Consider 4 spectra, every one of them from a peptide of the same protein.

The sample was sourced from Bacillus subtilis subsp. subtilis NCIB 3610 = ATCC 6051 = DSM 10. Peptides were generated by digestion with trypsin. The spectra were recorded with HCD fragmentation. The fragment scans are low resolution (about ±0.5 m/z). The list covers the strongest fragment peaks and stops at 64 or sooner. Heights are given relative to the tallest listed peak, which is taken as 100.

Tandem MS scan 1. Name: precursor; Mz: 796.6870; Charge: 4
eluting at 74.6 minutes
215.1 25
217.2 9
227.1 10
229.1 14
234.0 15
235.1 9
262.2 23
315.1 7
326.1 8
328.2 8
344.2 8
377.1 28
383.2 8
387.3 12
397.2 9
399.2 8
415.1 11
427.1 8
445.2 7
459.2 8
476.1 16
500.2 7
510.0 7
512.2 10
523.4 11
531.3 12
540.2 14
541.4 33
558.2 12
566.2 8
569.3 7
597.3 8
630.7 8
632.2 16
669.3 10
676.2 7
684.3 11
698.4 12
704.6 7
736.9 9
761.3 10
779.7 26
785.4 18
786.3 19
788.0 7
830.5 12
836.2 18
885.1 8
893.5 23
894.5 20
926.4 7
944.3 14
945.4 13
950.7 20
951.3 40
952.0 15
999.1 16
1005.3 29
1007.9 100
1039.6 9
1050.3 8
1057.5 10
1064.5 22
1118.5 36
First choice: TLETLTGIDLIIDDTPEAVILSGFDPIRR 99%
Peaks accounted for:
215.1 25 (b2)
217.2 9 (?)
227.1 10 (?)
229.1 14 (?)
234.0 15 (?)
235.1 9 (?)
262.2 23 (?)
315.1 7 (?)
326.1 8 (b3-H2O)
328.2 8 (?)
344.2 8 (b3)
377.1 28 (?)
383.2 8 (?)
387.3 12 (?)
397.2 9 (?)
399.2 8 (?)
415.1 11 (?)
427.1 8 (b4-H2O or y3-NH3)
445.2 7 (b4)
459.2 8 (?)
476.1 16 (?)
500.2 7 (?)
510.0 7 (?)
512.2 10 (?)
523.4 11 (y4-H2O)
531.3 12 (?)
540.2 14 (?)
541.4 33 (y4)
558.2 12 (b5)
566.2 8 (?)
569.3 7 (?)
597.3 8 (?)
630.7 8 (?)
632.2 16 (?)
669.3 10 (?)
676.2 7 (?)
684.3 11 (?)
698.4 12 (b7-H2O)
704.6 7 (?)
736.9 9 (y13²⁺)
761.3 10 (?)
779.7 26 (?)
785.4 18 (y14²⁺ or y6-H2O)
786.3 19 (?)
788.0 7 (?)
830.5 12 (?)
836.2 18 (y15²⁺)
885.1 8 (?)
893.5 23 (y16²⁺)
894.5 20 (?)
926.4 7 (b9-H2O)
944.3 14 (b9)
945.4 13 (?)
950.7 20 (?)
951.3 40 (y17²⁺)
952.0 15 (?)
999.1 16 (?)
1005.3 29 (?)
1007.9 100 (y18²⁺)
1039.6 9 (b10-H2O)
1050.3 8 (?)
1057.5 10 (b10)
1064.5 22 (y19²⁺)
1118.5 36 (?)

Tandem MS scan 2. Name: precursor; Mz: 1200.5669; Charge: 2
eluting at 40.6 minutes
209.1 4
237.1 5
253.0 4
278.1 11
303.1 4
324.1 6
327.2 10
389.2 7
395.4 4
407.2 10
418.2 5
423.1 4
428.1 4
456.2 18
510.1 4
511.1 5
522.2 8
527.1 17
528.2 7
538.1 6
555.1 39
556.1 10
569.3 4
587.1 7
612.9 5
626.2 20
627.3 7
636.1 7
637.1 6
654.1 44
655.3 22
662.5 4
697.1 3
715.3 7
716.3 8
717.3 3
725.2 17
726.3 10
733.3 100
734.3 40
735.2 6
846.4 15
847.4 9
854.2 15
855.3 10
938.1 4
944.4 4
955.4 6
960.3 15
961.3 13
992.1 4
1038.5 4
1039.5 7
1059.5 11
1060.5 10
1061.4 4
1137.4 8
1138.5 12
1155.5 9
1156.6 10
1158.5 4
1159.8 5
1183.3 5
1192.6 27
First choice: C(+57.02)AADHVAETTVSVVNLPNDEMK 99%
Peaks accounted for:
209.1 4 (?)
237.1 5 (?)
253.0 4 (?)
278.1 11 (y2)
303.1 4 (b3)
324.1 6 (?)
327.2 10 (?)
389.2 7 (y3-H2O)
395.4 4 (?)
407.2 10 (y3)
418.2 5 (b4)
423.1 4 (?)
428.1 4 (?)
456.2 18 (?)
510.1 4 (?)
511.1 5 (?)
522.2 8 (y4)
527.1 17 (a5)
528.2 7 (?)
538.1 6 (?)
555.1 39 (b5)
556.1 10 (b5 M+1)
569.3 4 (?)
587.1 7 (?)
612.9 5 (?)
626.2 20 (a6)
627.3 7 (?)
636.1 7 (?)
637.1 6 (?)
654.1 44 (b6)
655.3 22 (b6 M+1)
662.5 4 (?)
697.1 3 (?)
715.3 7 (y6-H2O)
716.3 8 (y6-NH3)
717.3 3 (y6-NH3 M+1)
725.2 17 (b7)
726.3 10 (b7 M+1)
733.3 100 (y6)
734.3 40 (y6 M+1)
735.2 6 (?)
846.4 15 (y7)
847.4 9 (y7 M+1)
854.2 15 (b8)
855.3 10 (b8 M+1)
938.1 4 (?)
944.4 4 (?)
955.4 6 (b9)
960.3 15 (y8)
961.3 13 (?)
992.1 4 (y18²⁺)
1038.5 4 (b10-H2O)
1039.5 7 (?)
1059.5 11 (y9)
1060.5 10 (?)
1061.4 4 (?)
1137.4 8 (b11-H2O)
1138.5 12 (?)
1155.5 9 (b11)
1156.6 10 (?)
1158.5 4 (y10)
1159.8 5 (?)
1183.3 5 (?)
1192.6 27 (?)

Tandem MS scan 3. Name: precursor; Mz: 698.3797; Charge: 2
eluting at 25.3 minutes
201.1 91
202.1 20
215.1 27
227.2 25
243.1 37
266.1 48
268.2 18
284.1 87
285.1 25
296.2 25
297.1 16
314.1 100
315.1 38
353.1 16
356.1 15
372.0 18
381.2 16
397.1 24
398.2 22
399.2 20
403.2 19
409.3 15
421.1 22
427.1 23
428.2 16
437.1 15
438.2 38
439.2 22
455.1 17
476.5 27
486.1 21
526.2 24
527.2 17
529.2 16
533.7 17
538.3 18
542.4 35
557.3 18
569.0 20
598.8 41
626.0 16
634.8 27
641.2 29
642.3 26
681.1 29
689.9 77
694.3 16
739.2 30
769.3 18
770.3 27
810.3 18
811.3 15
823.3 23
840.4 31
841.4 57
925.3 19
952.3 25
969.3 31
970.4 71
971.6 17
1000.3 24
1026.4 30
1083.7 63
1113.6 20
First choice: EALLEAKDEIHK 99%
Peaks accounted for:
201.1 91 (b2)
202.1 20 (?)
215.1 27 (?)
227.2 25 (?)
243.1 37 (?)
266.1 48 (y2-H2O)
268.2 18 (?)
284.1 87 (y2)
285.1 25 (?)
296.2 25 (b3-H2O)
297.1 16 (?)
314.1 100 (b3)
315.1 38 (?)
353.1 16 (?)
356.1 15 (?)
372.0 18 (?)
381.2 16 (?)
397.1 24 (y3)
398.2 22 (?)
399.2 20 (?)
403.2 19 (?)
409.3 15 (b4-H2O)
421.1 22 (?)
427.1 23 (b4)
428.2 16 (?)
437.1 15 (?)
438.2 38 (?)
439.2 22 (?)
455.1 17 (?)
476.5 27 (?)
486.1 21 (?)
526.2 24 (y4)
527.2 17 (?)
529.2 16 (?)
533.7 17 (?)
538.3 18 (b5-H2O)
542.4 35 (?)
557.3 18 (?)
569.0 20 (?)
598.8 41 (y10²⁺)
626.0 16 (?)
634.8 27 (?)
641.2 29 (y5)
642.3 26 (?)
681.1 29 (?)
689.9 77 (?)
694.3 16 (?)
739.2 30 (?)
769.3 18 (y6)
770.3 27 (?)
810.3 18 (?)
811.3 15 (?)
823.3 23 (y7-NH3)
840.4 31 (y7)
841.4 57 (?)
925.3 19 (?)
952.3 25 (?)
969.3 31 (y8)
970.4 71 (?)
971.6 17 (?)
1000.3 24 (?)
1026.4 30 (?)
1083.7 63 (?)
1113.6 20 (?)

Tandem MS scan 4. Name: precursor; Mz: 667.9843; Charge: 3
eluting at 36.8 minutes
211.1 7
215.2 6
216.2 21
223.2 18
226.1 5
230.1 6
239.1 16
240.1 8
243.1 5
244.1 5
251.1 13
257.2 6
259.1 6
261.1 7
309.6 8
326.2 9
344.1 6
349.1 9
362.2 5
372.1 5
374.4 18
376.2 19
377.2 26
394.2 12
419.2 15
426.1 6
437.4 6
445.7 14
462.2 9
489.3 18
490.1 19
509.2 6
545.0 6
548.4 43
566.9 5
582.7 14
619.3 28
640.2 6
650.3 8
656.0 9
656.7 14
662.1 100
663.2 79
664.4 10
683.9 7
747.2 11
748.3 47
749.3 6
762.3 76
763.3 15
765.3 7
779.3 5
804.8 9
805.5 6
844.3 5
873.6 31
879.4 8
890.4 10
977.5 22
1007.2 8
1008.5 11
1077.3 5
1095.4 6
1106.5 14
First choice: QQHIEEMESKVDEMIR 99%
Peaks accounted for:
211.1 7 (?)
215.2 6 (?)
216.2 21 (?)
223.2 18 (?)
226.1 5 (?)
230.1 6 (?)
239.1 16 (b2-H2O)
240.1 8 (?)
243.1 5 (?)
244.1 5 (?)
251.1 13 (?)
257.2 6 (b2)
259.1 6 (?)
261.1 7 (?)
309.6 8 (?)
326.2 9 (?)
344.1 6 (?)
349.1 9 (?)
362.2 5 (?)
372.1 5 (?)
374.4 18 (?)
376.2 19 (b3-H2O)
377.2 26 (b3-NH3)
394.2 12 (b3)
419.2 15 (y3)
426.1 6 (?)
437.4 6 (?)
445.7 14 (y7²⁺)
462.2 9 (?)
489.3 18 (y8²⁺ or b4-H2O)
490.1 19 (b4-NH3)
509.2 6 (?)
545.0 6 (?)
548.4 43 (y4)
566.9 5 (?)
582.7 14 (y14³⁺)
619.3 28 (y10²⁺ or b5-NH3)
640.2 6 (?)
650.3 8 (?)
656.0 9 (?)
656.7 14 (?)
662.1 100 (p-H2O³⁺)
663.2 79 (?)
664.4 10 (?)
683.9 7 (y11²⁺)
747.2 11 (b6-H2O)
748.3 47 (y12²⁺)
749.3 6 (?)
762.3 76 (y6)
763.3 15 (y6 M+1)
765.3 7 (b6)
779.3 5 (?)
804.8 9 (y13²⁺)
805.5 6 (?)
844.3 5 (?)
873.6 31 (y14²⁺)
879.4 8 (b7-NH3)
890.4 10 (y7)
977.5 22 (y8)
1007.2 8 (?)
1008.5 11 (?)
1077.3 5 (?)
1095.4 6 (b9-NH3)
1106.5 14 (y9)

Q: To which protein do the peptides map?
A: Ribonuclease Y (rny, O31774).

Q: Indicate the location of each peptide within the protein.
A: EALLEAKDEIHK (57-68), QQHIEEMESKVDEMIR (123-138), CAADHVAETTVSVVNLPNDEMK (201-222), TLETLTGIDLIIDDTPEAVILSGFDPIRR (235-263).

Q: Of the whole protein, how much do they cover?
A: Sequence coverage is 15% (79 of 520 residues).